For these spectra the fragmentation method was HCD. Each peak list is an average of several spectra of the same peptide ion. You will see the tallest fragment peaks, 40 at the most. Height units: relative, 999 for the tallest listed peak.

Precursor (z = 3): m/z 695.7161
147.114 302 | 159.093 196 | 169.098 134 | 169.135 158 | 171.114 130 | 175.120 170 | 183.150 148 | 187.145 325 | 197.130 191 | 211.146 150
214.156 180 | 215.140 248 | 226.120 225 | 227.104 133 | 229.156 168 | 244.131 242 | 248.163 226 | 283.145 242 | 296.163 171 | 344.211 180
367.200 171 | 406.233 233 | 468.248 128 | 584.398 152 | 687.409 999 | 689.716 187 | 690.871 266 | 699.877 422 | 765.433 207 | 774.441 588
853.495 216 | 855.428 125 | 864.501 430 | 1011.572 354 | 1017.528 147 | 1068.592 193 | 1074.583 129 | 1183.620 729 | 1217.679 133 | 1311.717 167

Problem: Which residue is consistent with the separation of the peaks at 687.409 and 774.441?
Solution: The two peaks differ by 87.032; this matches serine (S), residue mass 87.032.

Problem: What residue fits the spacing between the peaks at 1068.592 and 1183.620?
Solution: The distance between the peaks is 115.028, which fits the residue mass of aspartate (D), 115.027.

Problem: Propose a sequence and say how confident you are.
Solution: E(-18.01)LAAIREVFGDKSPAISATK
Assignment confidence: very high, 99%
Close rivals: -

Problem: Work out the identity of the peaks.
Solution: 147.114 [y1], 248.163 [y2], 406.233 [y4], 687.409 [y7], 344.211 [y7^2+], 774.441 [y8], 1074.583 [y11], 296.163 [b3], 367.200 [b4], 765.433 [b7], 864.501 [b8], 1011.572 [b9], 1068.592 [b10], 1183.620 [b11], 1311.717 [b12], 699.877 [b13^2+], 690.871 [b13-H2O^2+], 197.130 [a2], 689.716 [precursor-H2O^3+], 169.098 [int. PA], 244.131 [int. DK]

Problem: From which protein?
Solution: 3-oxoacyl-[acyl-carrier-protein] synthase 1 (fabB, P0A953), residues 309 to 328.

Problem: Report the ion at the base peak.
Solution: The peak at m/z 687.409 is the ion y7, which here means the last 7 residues (PAISATK), charge 1+.

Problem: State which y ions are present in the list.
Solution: y1, y2, y4, y7, y8 and y11.

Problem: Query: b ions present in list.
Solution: b3, b4, b7, b8, b9, b10, b11, b12 and b13.